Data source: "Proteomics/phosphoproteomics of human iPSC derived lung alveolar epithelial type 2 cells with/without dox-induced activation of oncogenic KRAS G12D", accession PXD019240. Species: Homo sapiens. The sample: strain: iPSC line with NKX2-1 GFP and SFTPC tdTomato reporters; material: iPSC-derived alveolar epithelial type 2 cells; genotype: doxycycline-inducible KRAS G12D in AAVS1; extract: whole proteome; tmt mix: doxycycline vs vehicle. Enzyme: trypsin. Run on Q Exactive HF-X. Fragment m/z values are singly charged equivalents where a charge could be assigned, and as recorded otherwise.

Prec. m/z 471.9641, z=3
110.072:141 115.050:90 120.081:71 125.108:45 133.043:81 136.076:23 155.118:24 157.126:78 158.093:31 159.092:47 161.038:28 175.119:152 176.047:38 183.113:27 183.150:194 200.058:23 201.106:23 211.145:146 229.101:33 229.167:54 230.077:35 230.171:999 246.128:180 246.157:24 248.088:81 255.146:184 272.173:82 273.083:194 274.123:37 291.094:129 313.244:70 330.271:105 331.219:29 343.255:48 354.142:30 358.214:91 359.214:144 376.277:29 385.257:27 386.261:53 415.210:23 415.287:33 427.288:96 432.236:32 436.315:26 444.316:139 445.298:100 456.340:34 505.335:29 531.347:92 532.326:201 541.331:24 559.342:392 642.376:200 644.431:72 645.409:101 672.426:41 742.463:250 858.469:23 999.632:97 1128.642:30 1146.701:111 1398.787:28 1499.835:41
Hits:
1. K(tmt)SNLPIFLPR - 0.98
Modifications: a TMT 6/10/11-plex tag on K1
Chemical formula: C64[13C]4H113N16[15N]O15
Error: -0.1 ppm
Share of listed intensity explained: 51%
Bond coverage: 8 of 9
Measured neutral mass: 1412.870 Da
Labelled peaks:
175.119 y1
272.173 y2
385.257 y3
532.326 y4
645.409 y5
742.463 y6
445.298 b2
559.342 b3
672.426 b4
158.093 y1-NH3
255.146 y2-NH3
427.288 b2-H2O
541.331 b3-H2O
330.271 a1
531.347 a3
644.431 a4
358.214 internal PIF
120.081 imm(F)
230.171 whole tag